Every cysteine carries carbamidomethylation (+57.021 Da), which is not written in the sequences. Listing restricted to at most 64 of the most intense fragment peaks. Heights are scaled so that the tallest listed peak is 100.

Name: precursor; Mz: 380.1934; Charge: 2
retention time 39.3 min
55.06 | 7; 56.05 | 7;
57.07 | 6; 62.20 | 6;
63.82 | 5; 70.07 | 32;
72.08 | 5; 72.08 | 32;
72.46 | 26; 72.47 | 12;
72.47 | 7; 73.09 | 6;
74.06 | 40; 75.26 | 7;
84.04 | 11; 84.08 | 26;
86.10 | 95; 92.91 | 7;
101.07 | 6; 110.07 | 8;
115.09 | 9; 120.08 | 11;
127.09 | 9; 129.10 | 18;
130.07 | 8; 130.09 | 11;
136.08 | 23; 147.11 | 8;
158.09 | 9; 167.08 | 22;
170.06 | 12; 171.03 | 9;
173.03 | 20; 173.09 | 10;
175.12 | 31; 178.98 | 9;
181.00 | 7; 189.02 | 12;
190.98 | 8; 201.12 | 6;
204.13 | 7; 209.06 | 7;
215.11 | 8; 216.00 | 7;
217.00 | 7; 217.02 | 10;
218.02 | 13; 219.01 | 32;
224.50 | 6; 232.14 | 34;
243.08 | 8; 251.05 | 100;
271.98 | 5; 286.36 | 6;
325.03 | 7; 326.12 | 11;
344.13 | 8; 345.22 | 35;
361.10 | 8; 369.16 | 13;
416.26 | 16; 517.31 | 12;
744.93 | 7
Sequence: (pyro)-QMTALGR (prob. 0.99)
Modifications: cyclisation to pyroglutamate on the N-terminus | Formula: C31H54N10O10S | Calculated monoisotopic mass: 758.3745 Da | Intensity explained: 33% | Taxon: Nitrospira moscoviensis | Observed mass: 758.372 Da | Order not shown by the fragments: Q1-M2
Peak annotations:
74.06,immonium T
84.04,a1
86.10,immonium L/I
101.07,immonium Q
158.09,y1-NH3
175.12,y1
215.11,y2-NH3
232.14,y2
243.08,b2
326.12,b3-H2O
344.13,b3
345.22,y3
416.26,y4
517.31,y5

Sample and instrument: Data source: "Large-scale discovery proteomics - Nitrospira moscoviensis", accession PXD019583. The sample was sourced from Nitrospira moscoviensis. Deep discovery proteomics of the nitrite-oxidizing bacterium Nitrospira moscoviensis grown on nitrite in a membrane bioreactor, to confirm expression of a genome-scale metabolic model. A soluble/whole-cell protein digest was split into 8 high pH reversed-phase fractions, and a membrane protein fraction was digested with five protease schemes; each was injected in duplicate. Digestion: trypsin. For these measurements the instrument was Q Exactive.